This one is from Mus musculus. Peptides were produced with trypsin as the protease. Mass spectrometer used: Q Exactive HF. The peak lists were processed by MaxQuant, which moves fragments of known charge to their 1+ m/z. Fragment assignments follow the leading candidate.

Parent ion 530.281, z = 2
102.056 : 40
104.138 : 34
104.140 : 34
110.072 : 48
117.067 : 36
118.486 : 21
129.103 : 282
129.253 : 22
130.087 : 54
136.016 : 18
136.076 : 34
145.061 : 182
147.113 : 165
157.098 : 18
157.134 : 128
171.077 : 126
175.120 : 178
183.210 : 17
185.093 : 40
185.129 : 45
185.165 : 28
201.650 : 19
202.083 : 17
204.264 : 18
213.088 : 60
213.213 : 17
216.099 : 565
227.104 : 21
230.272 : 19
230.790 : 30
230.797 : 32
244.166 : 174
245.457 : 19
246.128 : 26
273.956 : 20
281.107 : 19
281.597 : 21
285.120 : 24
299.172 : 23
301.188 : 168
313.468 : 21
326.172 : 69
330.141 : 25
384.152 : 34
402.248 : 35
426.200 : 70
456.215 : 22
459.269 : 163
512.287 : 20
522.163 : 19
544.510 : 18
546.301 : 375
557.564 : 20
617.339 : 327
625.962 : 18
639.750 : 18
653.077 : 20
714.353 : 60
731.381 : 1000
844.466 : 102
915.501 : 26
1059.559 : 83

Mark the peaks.
- 117.067: a2
- 129.103: internal-GV-CO
- 145.061: b2
- 157.098: internal-GV
- 157.134: internal-AI-CO
- 175.120: y1
- 185.129: internal-AI
- 216.099: b3
- 299.172: internal-AIN
- 330.141: internal-NASG
- 402.248: y3
- 426.200: b5-NH3
- 459.269: y4
- 546.301: y5
- 617.339: y6
- 714.353: y7-NH3
- 731.381: y7
- 844.466: y8
- 915.501: y9
- 1059.559: prec

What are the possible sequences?
SGAINASGVQR
Confidence: high, 99%